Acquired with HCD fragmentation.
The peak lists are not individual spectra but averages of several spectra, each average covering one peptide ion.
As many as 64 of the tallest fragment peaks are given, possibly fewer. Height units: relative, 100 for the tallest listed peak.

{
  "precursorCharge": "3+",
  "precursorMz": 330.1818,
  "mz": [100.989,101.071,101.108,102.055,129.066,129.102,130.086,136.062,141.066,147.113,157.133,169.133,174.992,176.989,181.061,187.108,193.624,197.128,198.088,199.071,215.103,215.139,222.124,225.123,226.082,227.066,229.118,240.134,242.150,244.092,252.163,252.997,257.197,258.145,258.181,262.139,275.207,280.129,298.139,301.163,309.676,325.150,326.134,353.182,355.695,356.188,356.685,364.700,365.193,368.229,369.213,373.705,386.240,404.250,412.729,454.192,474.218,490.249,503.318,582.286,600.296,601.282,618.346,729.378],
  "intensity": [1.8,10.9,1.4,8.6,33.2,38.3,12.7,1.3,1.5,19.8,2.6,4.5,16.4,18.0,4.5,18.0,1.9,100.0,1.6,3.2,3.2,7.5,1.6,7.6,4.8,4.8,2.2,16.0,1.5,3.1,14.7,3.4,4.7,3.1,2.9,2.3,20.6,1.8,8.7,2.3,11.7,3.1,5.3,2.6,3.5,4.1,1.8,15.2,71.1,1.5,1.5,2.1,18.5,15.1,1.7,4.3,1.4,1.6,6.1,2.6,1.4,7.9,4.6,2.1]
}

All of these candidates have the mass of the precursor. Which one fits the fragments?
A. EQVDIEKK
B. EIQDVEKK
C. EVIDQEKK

EIQDVEKK, listed as B. Totals of matched b and y ions: 3 for A, 8 for B and 4 for C.

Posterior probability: 99%
Fragment matches: 147.113 is y1 | 275.207 is y2 | 404.250 is y3 | 503.318 is y4 | 252.163 is y4^2 | 618.346 is y5 | 309.676 is y5^2 | 373.705 is y6^2 | 129.102 is y1-H2O | 130.086 is y1-NH3 | 257.197 is y2-H2O | 258.181 is y2-NH3 | 386.240 is y3-H2O | 193.624 is y3-H2O^2 | 301.163 is y5-NH3^2 | 729.378 is y6-NH3 | 364.700 is y6-H2O^2 | 365.193 is y6-NH3^2 | 225.123 is b2-H2O | 353.182 is b3-H2O | 102.055 is a1 | 215.139 is a2 | 187.108 is DV-CO internal | 215.103 is DV internal | 229.118 is VE internal | 240.134 is EK-H2O internal | 242.150 is IQ internal | 244.092 is QD internal | 258.145 is EK internal | 101.071 is immonium Q | 101.108 is immonium K